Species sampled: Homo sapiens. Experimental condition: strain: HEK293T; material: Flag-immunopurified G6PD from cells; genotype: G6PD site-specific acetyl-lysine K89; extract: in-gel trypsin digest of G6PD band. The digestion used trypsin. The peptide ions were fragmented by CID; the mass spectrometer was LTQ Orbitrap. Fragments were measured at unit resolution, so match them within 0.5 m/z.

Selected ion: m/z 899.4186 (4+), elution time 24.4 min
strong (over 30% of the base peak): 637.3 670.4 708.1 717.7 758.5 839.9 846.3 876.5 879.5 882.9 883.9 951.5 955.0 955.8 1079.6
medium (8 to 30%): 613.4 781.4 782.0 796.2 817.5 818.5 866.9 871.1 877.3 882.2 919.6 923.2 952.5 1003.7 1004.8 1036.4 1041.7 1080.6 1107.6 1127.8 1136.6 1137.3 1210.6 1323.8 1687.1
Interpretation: DVMQNHLLQMLC(triox)LVAM(ox)EKPASTNSDDVRDEK (85%)
Formula: C146H244N42O55S4; Precursor error: -0.5 ppm; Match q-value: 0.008; From protein: Glucose-6-phosphate 1-dehydrogenase (G6PD, P11413); Location: 258-288; Species: Homo sapiens
Fragment assignments: 876.5 y7, 717.7 y13++, 781.4 y14++, 846.3 y15++, 919.6 y16++, 613.4 y16+++, 955.0 y17++, 637.3 y17+++, 1004.8 y18++, 670.4 y18+++, 1136.6 y20++, 758.5 y20+++, 796.2 y21+++, 882.2 y23+++, 951.5 b8, 1079.6 b9, 1210.6 b10, 1323.8 b11, 1687.1 b14, 879.5 b15++, 1107.6 b29+++, 1127.8 y29+++ or y20-H2O++, 877.3 y7 M+1, 952.5 b8 M+1, 1080.6 b9 M+1